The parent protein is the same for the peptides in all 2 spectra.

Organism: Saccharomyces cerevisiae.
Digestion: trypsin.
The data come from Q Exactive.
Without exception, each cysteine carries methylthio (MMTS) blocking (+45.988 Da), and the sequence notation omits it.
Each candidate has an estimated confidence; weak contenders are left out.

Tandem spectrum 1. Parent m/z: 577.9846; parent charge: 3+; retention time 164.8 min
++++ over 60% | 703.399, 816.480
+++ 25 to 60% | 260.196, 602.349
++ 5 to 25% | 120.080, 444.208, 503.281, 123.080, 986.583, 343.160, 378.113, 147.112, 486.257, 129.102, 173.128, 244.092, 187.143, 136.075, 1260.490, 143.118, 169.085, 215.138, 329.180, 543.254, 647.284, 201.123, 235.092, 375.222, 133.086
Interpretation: LCDVLGVGLLTVQDIK
Confidence in the match: 99%
Peak assignments:
129.102,y1-H2O
147.112,y1
173.128,internal TV-CO
187.143,internal LT-CO
201.123,internal TV
215.138,internal LT
235.092,a2
244.092,internal QD
260.196,y2
329.180,internal TVQ
343.160,internal VQD
375.222,y3
378.113,b3
444.208,internal TVQD
486.257,y4-NH3
503.281,y4
602.349,y5
647.284,b6
703.399,y6
816.480,y7
986.583,y9

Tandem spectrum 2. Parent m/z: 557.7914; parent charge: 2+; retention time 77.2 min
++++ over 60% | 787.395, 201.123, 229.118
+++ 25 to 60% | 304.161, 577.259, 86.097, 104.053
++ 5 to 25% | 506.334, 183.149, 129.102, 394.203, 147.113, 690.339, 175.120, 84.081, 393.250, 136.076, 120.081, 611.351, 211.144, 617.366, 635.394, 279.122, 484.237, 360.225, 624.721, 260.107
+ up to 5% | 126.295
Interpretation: DIVPIGTDER
Confidence in the match: 99%
Peak assignments:
86.097,immonium L/I
175.120,y1
183.149,internal PI-CO
201.123,a2
211.144,internal PI
229.118,b2
304.161,y2
394.203,y7++
484.237,internal PIGTD
577.259,y5
690.339,y6
787.395,y7

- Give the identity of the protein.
  tRNA (guanosine(18)-2'-O)-methyltransferase (TRM3, Q07527).

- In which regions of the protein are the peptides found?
  DIVPIGTDER (1224-1233), LCDVLGVGLLTVQDIK (1305-1320).

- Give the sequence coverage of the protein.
  26 of its 1436 residues (2%).